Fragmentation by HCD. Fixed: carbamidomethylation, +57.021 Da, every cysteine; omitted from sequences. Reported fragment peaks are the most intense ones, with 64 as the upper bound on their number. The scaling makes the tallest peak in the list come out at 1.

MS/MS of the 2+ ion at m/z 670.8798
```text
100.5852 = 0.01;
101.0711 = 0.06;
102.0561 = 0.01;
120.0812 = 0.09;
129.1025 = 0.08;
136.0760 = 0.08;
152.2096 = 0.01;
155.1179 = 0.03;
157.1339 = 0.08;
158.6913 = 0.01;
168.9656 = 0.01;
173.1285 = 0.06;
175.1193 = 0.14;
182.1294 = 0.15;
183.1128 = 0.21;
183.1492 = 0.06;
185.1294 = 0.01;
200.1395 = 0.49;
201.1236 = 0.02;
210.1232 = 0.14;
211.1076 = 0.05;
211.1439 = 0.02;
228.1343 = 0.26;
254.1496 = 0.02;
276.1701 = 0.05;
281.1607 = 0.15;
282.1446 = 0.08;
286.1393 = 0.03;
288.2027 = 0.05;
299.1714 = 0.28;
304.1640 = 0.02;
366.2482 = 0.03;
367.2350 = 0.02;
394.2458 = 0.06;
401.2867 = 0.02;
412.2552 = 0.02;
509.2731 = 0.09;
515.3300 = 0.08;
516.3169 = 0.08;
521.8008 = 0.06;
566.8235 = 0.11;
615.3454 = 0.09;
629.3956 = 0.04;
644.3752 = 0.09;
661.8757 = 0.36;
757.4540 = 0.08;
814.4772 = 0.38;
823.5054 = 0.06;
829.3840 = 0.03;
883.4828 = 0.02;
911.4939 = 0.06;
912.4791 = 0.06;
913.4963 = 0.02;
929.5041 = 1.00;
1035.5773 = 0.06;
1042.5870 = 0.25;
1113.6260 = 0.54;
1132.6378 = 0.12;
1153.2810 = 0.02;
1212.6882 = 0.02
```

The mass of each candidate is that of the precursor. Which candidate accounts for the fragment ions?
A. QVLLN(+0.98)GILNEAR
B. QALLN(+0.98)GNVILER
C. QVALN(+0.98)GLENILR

Answer: C

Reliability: very strong, 99%
What each peak is:
* 929.5041 = y8
* 1113.6260 = y10
* 200.1395 = a2
* 814.4772 = y7
* 661.8757 = parent-H2O++
* 299.1714 = b3
* 228.1343 = b2
* 1042.5870 = y9
* 281.1607 = b3-H2O
* 175.1193 = y1
* 210.1232 = b2-H2O
* 644.3752 = y5
* 509.2731 = b5-H2O
* 757.4540 = y6
* 157.1339 = AL-CO internal
* 282.1446 = b3-NH3
* 515.3300 = y4
* 521.8008 = y9++
* 912.4791 = y8-NH3
* 101.0711 = a1
* 394.2458 = b4-H2O
* 911.4939 = y8-H2O
* 288.2027 = y2
* 211.1076 = b2-NH3
* 286.1393 = LN(+0.98)G internal
* 1212.6882 = y11
* 412.2552 = b4
* 401.2867 = y3
* 185.1294 = AL internal
* 102.0561 = imm(E)